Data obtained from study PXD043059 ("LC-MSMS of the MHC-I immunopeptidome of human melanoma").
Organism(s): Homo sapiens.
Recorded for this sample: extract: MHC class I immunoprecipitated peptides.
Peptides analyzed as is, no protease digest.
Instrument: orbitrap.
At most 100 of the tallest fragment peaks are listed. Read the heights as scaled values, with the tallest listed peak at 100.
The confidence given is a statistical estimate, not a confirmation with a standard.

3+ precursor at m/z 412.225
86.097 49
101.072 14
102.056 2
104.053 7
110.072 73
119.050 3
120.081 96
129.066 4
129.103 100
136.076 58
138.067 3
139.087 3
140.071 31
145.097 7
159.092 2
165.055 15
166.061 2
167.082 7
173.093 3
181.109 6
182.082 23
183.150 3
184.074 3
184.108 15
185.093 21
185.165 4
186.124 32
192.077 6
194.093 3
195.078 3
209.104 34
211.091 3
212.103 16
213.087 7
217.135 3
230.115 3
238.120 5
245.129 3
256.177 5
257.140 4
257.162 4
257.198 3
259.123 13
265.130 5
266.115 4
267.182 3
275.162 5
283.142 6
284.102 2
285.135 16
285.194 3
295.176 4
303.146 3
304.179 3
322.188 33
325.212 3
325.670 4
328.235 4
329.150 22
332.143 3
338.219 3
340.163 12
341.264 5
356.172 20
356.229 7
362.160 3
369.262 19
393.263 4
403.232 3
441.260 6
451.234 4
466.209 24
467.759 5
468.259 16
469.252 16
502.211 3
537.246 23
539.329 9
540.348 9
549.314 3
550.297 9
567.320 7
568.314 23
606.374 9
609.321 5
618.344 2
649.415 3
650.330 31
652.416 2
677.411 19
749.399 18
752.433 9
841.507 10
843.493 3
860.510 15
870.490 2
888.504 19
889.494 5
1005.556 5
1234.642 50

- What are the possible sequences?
  - QTAGKVLAHFY (prob. 99%)

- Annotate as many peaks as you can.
  86.097 is immonium L/I, 101.072 is a1, 110.072 is immonium H, 120.081 is immonium F, 129.066 is int. AG, 136.076 is immonium Y, 145.097 is int. TA-CO, 173.093 is int. TA, 181.109 is int. AH-CO, 182.082 is y1, 186.124 is int. GK, 209.104 is int. AH, 212.103 is b2-H2O, 213.087 is b2-NH3, 230.115 is b2, 257.140 is int. HF-CO, 257.162 is int. AGK, 283.142 is b3-H2O, 285.135 is int. HF, 285.194 is int. GKV, 322.188 is int. LAH, 325.670 is y5++, 329.150 is y2, 340.163 is b4-H2O, 356.172 is int. AHF, 356.229 is int. AGKV, 466.209 is y3, 467.759 is y8++, 468.259 is b5-H2O, 537.246 is y4, 567.320 is b6-H2O, 568.314 is b6-NH3, 650.330 is y5, 749.399 is y6, 752.433 is b8-NH3, 888.504 is b9-H2O, 889.494 is b9-NH3, 1005.556 is y9

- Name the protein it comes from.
  Steroid hormone receptor ERR1 (ESRRA, P11474), residues 390 to 400.

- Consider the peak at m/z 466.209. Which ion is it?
  It is y3 at m/z 466.209: the last 3 residues (HFY), charge 1+.

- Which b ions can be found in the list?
  b2.

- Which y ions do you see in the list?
  y1, y2, y3, y4, y5, y6, y8 and y9.